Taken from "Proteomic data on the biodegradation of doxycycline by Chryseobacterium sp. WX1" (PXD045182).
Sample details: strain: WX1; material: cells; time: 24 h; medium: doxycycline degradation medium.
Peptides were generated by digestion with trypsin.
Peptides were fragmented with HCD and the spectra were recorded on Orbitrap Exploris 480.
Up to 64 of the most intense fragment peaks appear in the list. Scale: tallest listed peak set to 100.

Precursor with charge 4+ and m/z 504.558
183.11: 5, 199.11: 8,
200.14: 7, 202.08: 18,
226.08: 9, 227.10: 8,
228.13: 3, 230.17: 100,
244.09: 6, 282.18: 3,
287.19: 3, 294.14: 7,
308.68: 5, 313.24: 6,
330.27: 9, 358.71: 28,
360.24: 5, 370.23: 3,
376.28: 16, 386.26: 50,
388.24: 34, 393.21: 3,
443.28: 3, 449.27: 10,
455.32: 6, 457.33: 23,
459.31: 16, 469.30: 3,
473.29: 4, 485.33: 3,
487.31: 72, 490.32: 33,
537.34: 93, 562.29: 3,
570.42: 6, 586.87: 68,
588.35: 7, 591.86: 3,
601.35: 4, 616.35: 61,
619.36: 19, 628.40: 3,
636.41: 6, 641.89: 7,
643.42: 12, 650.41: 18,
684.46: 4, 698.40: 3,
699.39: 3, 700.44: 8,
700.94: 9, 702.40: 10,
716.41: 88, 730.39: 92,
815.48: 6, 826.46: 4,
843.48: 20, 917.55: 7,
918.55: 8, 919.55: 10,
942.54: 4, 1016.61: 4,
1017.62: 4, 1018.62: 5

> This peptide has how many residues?
The peptide is 12 residues long.

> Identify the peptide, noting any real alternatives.
- (tmt)-GTVENLVK(tmt)PENK(tmt) (confidence 0.99)

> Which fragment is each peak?
199.11 -> internal PE-CO | 200.14 -> internal NL-CO | 226.08 -> internal EN-H2O | 227.10 -> internal PE | 228.13 -> internal NL | 230.17 -> cleaved tag | 244.09 -> internal EN | 287.19 -> b1 | 358.71 -> y4²⁺ | 360.24 -> a2 | 370.23 -> b2-H2O | 376.28 -> y1 | 388.24 -> b2 | 455.32 -> internal K(tmt)P | 457.33 -> internal VK(tmt) | 459.31 -> a3 | 469.30 -> b3-H2O | 473.29 -> y2-NH3 | 487.31 -> b3 | 490.32 -> y2 | 537.34 -> y5²⁺ | 570.42 -> internal LVK(tmt) | 586.87 -> y6²⁺ | 588.35 -> a4 | 601.35 -> y3-H2O | 616.35 -> b4 | 619.36 -> y3 | 641.89 -> b8-NH3²⁺ | 643.42 -> y7²⁺ | 650.41 -> b8²⁺ | 684.46 -> internal NLVK(tmt) | 698.40 -> y4-H2O | 699.39 -> y4-NH3 | 700.44 -> y8²⁺ | 700.94 -> y8²⁺+i | 702.40 -> a5 | 716.41 -> y4 | 730.39 -> b5 | 815.48 -> a6 | 826.46 -> b6-NH3 | 843.48 -> b6 | 942.54 -> b7

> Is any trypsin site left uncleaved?
No.

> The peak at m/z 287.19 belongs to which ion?
m/z: 287.19 | Ion: b1 | Description: the first residue (G), charge 1+

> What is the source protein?
Fasciclin domain-containing protein (EG352_03460, A0AAD0YZU8, Chryseobacterium indologenes), residues 94 to 105 (other genes whose proteins hold it: 3).